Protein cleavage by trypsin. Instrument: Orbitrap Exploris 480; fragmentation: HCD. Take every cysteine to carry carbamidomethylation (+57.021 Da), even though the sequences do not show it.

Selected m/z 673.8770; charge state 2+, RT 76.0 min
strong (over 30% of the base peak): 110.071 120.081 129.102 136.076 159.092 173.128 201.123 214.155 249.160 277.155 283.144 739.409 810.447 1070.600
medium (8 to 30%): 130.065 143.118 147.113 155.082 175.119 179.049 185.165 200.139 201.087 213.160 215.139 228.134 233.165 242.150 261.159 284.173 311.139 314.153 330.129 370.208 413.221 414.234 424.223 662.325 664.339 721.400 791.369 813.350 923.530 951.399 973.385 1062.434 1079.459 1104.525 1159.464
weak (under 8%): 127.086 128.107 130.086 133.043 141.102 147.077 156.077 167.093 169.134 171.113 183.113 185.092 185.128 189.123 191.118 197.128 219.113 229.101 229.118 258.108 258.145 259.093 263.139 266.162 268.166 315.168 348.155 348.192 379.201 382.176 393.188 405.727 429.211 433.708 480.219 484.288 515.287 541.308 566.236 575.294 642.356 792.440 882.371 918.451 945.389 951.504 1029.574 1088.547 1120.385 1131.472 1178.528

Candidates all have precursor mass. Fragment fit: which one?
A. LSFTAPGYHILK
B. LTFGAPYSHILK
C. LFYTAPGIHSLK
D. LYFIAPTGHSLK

LYFIAPTGHSLK, candidate D.

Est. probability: 99%
Ion assignments: y1 +K 147.113 | y4 +HSL 484.288 | y5 +G 541.308 | y6 +T 642.356 | y7 +P 739.409 | y7 2+ 370.208 | y8 +A 810.447 | y8 2+ 405.727 | y9 +I 923.530 | y10 +F 1070.600 | b2 +LY 277.155 | b3 +F 424.223 | y1-H2O 129.102 | y1-NH3 130.086 | y7-H2O 721.400 | y8-H2O 792.440 | a2 249.160 | internal SL-CO 173.128 | internal SL-H2O 183.113 | internal IA 185.128 | internal SL 201.123 | internal FI-CO 233.165 | internal FI 261.159 | internal YF-CO 283.144 | internal YF 311.139 | internal PTGH 393.188 | internal PTGHS 480.219 | imm. H 110.071 | imm. F 120.081 | imm. Y 136.076